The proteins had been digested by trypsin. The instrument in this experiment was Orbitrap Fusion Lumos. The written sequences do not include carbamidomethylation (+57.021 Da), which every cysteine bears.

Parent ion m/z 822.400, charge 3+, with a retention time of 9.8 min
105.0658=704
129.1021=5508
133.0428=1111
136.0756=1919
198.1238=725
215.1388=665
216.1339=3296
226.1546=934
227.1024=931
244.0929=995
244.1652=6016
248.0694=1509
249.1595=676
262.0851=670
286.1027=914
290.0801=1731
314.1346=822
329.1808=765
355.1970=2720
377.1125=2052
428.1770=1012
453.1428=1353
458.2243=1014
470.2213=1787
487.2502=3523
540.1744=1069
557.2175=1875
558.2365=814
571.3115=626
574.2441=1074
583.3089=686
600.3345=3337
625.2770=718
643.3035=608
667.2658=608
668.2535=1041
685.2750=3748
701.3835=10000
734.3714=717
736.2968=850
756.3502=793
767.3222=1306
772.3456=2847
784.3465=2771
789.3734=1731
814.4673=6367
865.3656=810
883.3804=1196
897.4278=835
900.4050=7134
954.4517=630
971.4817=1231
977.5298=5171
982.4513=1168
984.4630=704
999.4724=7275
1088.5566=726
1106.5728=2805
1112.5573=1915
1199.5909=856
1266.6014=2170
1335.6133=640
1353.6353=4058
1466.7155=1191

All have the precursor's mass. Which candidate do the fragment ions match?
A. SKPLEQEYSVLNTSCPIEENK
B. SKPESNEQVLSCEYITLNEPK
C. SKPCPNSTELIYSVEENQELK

The answer is B.

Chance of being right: 0.99
Fragment annotation: {"129.1021": "y1-H2O", "133.0428": "immonium C(cam)", "136.0756": "immonium Y", "198.1238": "b2-H2O", "215.1388": "int(IT)", "216.1339": "b2", "226.1546": "y2-H2O", "227.1024": "int(PE)", "244.0929": "int(NE)", "244.1652": "y2", "248.0694": "int(SC)", "262.0851": "int(CE-CO)", "290.0801": "int(CE)", "314.1346": "int(PES)", "329.1808": "int(TLN)", "355.1970": "y3-H2O", "377.1125": "int(SCE)", "428.1770": "int(PESN)", "453.1428": "int(CEY)", "458.2243": "int(TLNE)", "470.2213": "y4-NH3", "487.2502": "y4", "540.1744": "int(SCEY)", "557.2175": "int(PESNE)", "583.3089": "y5-NH3", "600.3345": "y5", "643.3035": "b6", "685.2750": "int(PESNEQ)", "701.3835": "y6", "772.3456": "b7", "814.4673": "y7", "883.3804": "b8-NH3", "900.4050": "b8", "971.4817": "a9", "977.5298": "y8", "982.4513": "b9-NH3", "999.4724": "b9", "1088.5566": "y9-H2O", "1106.5728": "y9", "1112.5573": "b10", "1199.5909": "b11", "1266.6014": "y10", "1335.6133": "y11-H2O", "1353.6353": "y11", "1466.7155": "y12"}